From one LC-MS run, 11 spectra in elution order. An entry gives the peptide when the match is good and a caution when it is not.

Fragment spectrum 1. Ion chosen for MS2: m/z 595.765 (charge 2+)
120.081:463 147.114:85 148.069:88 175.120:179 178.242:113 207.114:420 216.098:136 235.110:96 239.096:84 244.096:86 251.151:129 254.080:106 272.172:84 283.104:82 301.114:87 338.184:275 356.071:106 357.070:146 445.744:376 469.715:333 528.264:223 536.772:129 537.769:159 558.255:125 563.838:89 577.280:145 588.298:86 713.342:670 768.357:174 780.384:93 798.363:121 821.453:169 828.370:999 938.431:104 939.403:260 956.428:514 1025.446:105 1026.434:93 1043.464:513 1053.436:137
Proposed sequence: FSQDGQW(kyn)YR
Est. probability: 0.90
Next best: none found
Matched peaks: 120.081 [imm F] | 175.120 [y1] | 207.114 [a2] | 216.098 [internal SQ] | 235.110 [b2] | 244.096 [internal QD] | 301.114 [internal QDG] | 338.184 [y2] | 469.715 [y7-H2O^2+] | 528.264 [y3] | 713.342 [y5] | 828.370 [y6] | 939.403 [y7-NH3] | 956.428 [y7] | 1025.446 [y8-H2O] | 1026.434 [y8-NH3] | 1043.464 [y8]

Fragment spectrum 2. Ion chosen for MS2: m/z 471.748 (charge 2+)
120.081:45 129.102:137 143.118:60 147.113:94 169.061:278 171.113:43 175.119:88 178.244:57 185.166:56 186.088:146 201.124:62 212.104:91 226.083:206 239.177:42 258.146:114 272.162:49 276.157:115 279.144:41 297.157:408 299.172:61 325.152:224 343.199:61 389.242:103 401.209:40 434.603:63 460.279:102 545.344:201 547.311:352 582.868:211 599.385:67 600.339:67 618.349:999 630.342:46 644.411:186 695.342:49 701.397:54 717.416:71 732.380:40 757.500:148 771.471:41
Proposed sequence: AN(-nh3)GVASALEK
Est. probability: 0.60
Next best: none of these - 0.40
Matched peaks: 129.102 [y1-H2O] | 143.118 [internal VA-CO] | 147.113 [y1] | 169.061 [b2] | 171.113 [internal VA] | 226.083 [b3] | 258.146 [y2-H2O] | 272.162 [internal SAL] | 276.157 [y2] | 297.157 [a4] | 325.152 [b4] | 343.199 [internal ASAL] | 389.242 [y3] | 460.279 [y4] | 547.311 [y5] | 600.339 [y6-H2O] | 618.349 [y6] | 717.416 [y7]

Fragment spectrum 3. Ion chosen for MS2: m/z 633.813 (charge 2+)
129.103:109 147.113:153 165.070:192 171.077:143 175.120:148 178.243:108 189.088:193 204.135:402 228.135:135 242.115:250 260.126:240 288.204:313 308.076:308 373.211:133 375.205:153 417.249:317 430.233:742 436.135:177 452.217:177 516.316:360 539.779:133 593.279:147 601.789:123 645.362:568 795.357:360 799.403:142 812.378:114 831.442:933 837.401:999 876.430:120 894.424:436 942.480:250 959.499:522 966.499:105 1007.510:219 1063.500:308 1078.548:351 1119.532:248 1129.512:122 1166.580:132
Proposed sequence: TSALVDLDPEGK and a sodium ion in place of a proton (+21.982 Da), position not fixed by the fragments
Est. probability: 0.90
Next best: none found
Matched peaks: 129.103 [y1-H2O] | 147.113 [y1] | 171.077 [b2-H2O] | 189.088 [b2] | 204.135 [y2] | 242.115 [b3-H2O] | 260.126 [b3] | 373.211 [b4] | 430.233 [y4] | 539.779 [y10^2+] | 795.357 [y7] | 837.401 [b8] | 894.424 [y8] | 1007.510 [y9] | 1063.500 [b10] | 1078.548 [y10]

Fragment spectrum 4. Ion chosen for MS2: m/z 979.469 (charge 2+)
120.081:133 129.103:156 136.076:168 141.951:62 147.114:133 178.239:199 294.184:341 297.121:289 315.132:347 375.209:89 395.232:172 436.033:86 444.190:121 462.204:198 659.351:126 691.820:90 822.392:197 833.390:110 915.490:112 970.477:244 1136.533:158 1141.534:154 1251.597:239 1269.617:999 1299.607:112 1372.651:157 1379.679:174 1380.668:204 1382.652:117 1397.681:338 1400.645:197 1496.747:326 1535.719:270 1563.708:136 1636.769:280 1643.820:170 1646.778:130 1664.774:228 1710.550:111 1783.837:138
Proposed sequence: no reliable match

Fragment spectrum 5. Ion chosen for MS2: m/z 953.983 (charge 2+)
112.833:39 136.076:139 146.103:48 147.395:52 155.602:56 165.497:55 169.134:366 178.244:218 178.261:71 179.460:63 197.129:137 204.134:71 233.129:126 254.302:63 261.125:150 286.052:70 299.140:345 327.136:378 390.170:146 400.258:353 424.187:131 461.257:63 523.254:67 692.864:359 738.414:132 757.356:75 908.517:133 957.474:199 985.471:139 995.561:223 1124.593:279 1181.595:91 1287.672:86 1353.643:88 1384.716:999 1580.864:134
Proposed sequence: YYPVPYESGLAN(-nh3)GLPVGK
Est. probability: 0.70
Next best: none of these - 0.30
Matched peaks: 136.076 [imm Y] | 169.134 [internal PV-CO] | 197.129 [internal PV] | 204.134 [y2] | 233.129 [internal YP-CO] | 261.125 [internal YP] | 299.140 [a2] | 327.136 [b2] | 390.170 [internal PYE] | 400.258 [y4] | 424.187 [b3] | 523.254 [b4] | 692.864 [y14^2+] | 738.414 [y8] | 908.517 [y10] | 995.561 [y11] | 1124.593 [y12] | 1287.672 [y13] | 1384.716 [y14]

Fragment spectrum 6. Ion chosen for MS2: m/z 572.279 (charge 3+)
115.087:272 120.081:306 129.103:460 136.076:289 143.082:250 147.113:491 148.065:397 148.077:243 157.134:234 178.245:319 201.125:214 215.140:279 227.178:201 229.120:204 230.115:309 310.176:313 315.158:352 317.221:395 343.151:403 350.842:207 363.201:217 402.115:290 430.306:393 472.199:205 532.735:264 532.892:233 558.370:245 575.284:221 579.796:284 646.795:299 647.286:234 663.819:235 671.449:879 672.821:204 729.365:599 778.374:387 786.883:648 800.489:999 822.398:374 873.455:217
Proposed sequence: AADLADNLIEIDLYK, carrying a calcium ion in place of two protons (+37.947 Da) at an undetermined site
Est. probability: 0.90
Next best: none found
Matched peaks: 115.087 [a2] | 129.103 [y1-H2O] | 136.076 [imm Y] | 143.082 [b2] | 147.113 [y1] | 230.115 [a3] | 310.176 [y2] | 579.796 [y9^2+] | 663.819 [y11-H2O^2+] | 672.821 [y11^2+] | 729.365 [y12^2+] | 778.374 [y13-NH3^2+] | 786.883 [y13^2+] | 822.398 [y14^2+]

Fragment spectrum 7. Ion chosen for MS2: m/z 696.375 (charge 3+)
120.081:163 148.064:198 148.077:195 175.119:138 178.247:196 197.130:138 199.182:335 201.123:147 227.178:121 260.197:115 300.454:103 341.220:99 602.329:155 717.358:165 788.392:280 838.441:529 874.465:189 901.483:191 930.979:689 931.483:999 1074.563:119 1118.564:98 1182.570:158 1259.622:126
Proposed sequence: LINAPQEALTILADQGLER with a sodium ion in place of a proton (+21.982 Da) (unlocalised)
Est. probability: 0.40
Next best: none of these - 0.60
Matched peaks: 175.119 [y1] | 199.182 [a2] | 227.178 [b2] | 341.220 [b3] | 602.329 [y5] | 717.358 [y6] | 788.392 [b7] | 838.441 [y15^2+] | 901.483 [y8] | 930.979 [y17^2+] | 931.483 [y17^2+ isotope]

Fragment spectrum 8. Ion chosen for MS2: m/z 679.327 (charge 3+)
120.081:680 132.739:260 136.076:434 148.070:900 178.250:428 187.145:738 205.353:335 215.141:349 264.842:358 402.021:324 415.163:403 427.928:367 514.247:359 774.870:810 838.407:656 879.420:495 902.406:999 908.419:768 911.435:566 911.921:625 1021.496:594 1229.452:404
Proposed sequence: LTGTDPEATIIGAFAM(ox)FDK + a sodium ion in place of a proton (+21.982 Da) (site open)
Est. probability: 0.40
Next best: none of these - 0.60
Matched peaks: 120.081 [imm F] | 187.145 [a2] | 215.141 [b2] | 774.870 [y14^2+] | 902.406 [y8] | 908.419 [b9] | 911.435 [y17^2+] | 1021.496 [b10]

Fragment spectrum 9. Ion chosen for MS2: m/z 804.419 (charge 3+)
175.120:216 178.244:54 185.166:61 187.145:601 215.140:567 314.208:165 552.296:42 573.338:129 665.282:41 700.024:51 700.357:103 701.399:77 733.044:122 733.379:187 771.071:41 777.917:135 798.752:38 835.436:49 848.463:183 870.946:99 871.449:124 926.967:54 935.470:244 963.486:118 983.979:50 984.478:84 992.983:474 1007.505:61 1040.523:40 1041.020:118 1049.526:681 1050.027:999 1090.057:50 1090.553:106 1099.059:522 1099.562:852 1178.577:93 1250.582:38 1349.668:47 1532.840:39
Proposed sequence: TLVLDEADKLLSQDFQGILDR, carrying a sodium ion in place of a proton (+21.982 Da) at an undetermined site
Est. probability: 0.90
Next best: none found
Matched peaks: 175.120 [y1] | 187.145 [a2] | 215.140 [b2] | 314.208 [b3] | 573.338 [y5] | 700.024 [y18^3+] | 700.357 [y18^3+ isotope] | 701.399 [y6] | 733.044 [y19^3+] | 733.379 [y19^3+ isotope] | 798.752 [p-NH3^3+] | 835.436 [y14^2+] | 848.463 [y7] | 870.946 [y15^2+] | 871.449 [y15^2+ isotope] | 926.967 [y16-NH3^2+] | 935.470 [y16^2+] | 963.486 [y8] | 983.979 [y17-H2O^2+] | 984.478 [y17-NH3^2+] | 992.983 [y17^2+] | 1007.505 [b9] | 1040.523 [y18-H2O^2+] | 1041.020 [y18-NH3^2+] | 1049.526 [y18^2+] | 1050.027 [y18^2+ isotope] | 1090.057 [y19-H2O^2+] | 1090.553 [y19-NH3^2+] | 1099.059 [y19^2+] | 1099.562 [y19^2+ isotope] | 1178.577 [y10] | 1532.840 [y13]

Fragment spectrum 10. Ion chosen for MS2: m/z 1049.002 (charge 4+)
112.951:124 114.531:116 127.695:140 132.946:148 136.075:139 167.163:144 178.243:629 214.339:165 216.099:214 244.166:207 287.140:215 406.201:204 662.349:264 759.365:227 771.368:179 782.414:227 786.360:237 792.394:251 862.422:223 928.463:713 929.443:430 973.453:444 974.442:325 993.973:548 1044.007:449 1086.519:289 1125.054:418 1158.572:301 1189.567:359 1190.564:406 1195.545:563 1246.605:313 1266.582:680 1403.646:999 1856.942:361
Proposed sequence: SGAAQGLC(cam)EVLAGAGTEQLEYVMPEIIHATESTDVSAETR as its M+2 isotope
Est. probability: 0.90
Next best: none found
Matched peaks: 136.075 [imm Y] | 216.099 [b3] | 287.140 [b4] | 406.201 [internal LEY] | 662.349 [y6] | 759.365 [y7-H2O] | 928.463 [y17^2+] | 973.453 [b10] | 993.973 [y18^2+] | 1044.007 [p-H2O^4+] | 1086.519 [b11] | 1125.054 [y20^2+] | 1189.567 [y21^2+] | 1195.545 [y11] | 1266.582 [y12] | 1403.646 [y13]

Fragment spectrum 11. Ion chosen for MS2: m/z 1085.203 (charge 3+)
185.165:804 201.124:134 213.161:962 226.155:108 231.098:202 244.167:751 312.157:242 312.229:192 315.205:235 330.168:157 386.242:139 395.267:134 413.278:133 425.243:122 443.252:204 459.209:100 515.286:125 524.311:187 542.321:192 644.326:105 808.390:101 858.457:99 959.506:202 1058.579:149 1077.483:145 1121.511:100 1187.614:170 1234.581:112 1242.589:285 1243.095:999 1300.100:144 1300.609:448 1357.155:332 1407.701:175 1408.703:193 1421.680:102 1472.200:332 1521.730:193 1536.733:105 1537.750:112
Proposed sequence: VIVTEIDPINALQAAMEGYEVTTLEEAAPK with a potassium ion in place of a proton (+37.956 Da) (unlocalised)
Est. probability: 0.90
Next best: none found
Matched peaks: 185.165 [a2] | 201.124 [internal VT] | 213.161 [b2] | 226.155 [y2-H2O] | 231.098 [internal TE] | 244.167 [y2] | 312.157 [internal VTE-H2O] | 312.229 [b3] | 315.205 [y3] | 330.168 [internal VTE] | 386.242 [y4] | 395.267 [b4-H2O] | 413.278 [b4] | 443.252 [internal IVTE] | 459.209 [internal TEID] | 515.286 [y5] | 524.311 [b5-H2O] | 542.321 [b5] | 644.326 [y6] | 858.457 [y8] | 959.506 [y9] | 1058.579 [y10] | 1187.614 [y11] | 1242.589 [y23^2+] | 1300.100 [y24^2+] | 1407.701 [y13] | 1408.703 [y13 isotope]

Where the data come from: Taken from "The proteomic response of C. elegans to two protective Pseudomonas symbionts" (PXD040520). The sample was prepared from Caenorhabditis elegans. Recorded for this sample: material: whole body; genotype: wild type; treatment: Pseudomonas lurida MYb11; time: 12 h post L4 (young adult); medium: peptone-free medium plates. Proteins were cut into peptides with trypsin. Acquisition: HCD on Orbitrap Fusion Lumos.